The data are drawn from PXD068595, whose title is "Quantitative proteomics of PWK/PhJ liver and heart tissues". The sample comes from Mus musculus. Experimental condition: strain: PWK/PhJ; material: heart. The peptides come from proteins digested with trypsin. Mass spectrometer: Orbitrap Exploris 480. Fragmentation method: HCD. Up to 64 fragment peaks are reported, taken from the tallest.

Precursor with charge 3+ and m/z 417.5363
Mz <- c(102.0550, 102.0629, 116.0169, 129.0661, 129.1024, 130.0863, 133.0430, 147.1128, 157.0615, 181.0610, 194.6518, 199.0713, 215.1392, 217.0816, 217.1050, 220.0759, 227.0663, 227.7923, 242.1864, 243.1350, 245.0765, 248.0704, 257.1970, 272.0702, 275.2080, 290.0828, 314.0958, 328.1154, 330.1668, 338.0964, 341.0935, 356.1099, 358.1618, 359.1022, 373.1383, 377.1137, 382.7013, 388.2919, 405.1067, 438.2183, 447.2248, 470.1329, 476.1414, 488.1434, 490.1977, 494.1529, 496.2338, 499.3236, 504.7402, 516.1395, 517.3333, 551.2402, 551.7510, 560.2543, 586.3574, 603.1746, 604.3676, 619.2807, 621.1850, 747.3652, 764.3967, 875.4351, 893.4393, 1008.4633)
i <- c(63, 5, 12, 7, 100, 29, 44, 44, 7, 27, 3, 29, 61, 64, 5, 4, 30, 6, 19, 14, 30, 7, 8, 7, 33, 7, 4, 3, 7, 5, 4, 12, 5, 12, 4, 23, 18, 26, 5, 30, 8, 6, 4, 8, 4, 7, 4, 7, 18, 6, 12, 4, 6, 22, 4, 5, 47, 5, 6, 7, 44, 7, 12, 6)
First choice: LEDEC[Carbamidomethyl]SELKK
Confidence: 0.99
Alternatives: none close
Chemical formula: C51H87N13O21S
Calculated mass: 1249.5860 Da
Error: +0.8 ppm
Order not fixed by the main ion series: L1-E2
Labelled peaks:
imm(E): 102.0550
y1-18: 129.1024
y1-17: 130.0863
imm(C(cam)): 133.0430
y1: 147.1128
y3^2: 194.6518
int SE-18: 199.0713
a2: 215.1392
int SE: 217.0816
int C[Carbamidomethyl]S-28: 220.0759
int ED-18: 227.0663
int LK: 242.1864
b2: 243.1350
int ED: 245.0765
int C[Carbamidomethyl]S: 248.0704
y2-18: 257.1970
int EC[Carbamidomethyl]-18: 272.0702
y2: 275.2080
int EC[Carbamidomethyl]: 290.0828
a3: 330.1668
b3: 358.1618
int EC[Carbamidomethyl]S-18: 359.1022
int EC[Carbamidomethyl]S: 377.1137
y6^2: 382.7013
y3: 388.2919
int DEC[Carbamidomethyl]: 405.1067
y7-18^2: 438.2183
y7^2: 447.2248
int C[Carbamidomethyl]SEL: 490.1977
y4-18: 499.3236
y8^2: 504.7402
y4: 517.3333
y9-18^2: 560.2543
y5-18: 586.3574
y5: 604.3676
y6-17: 747.3652
y6: 764.3967
y7-18: 875.4351
y7: 893.4393
y8: 1008.4633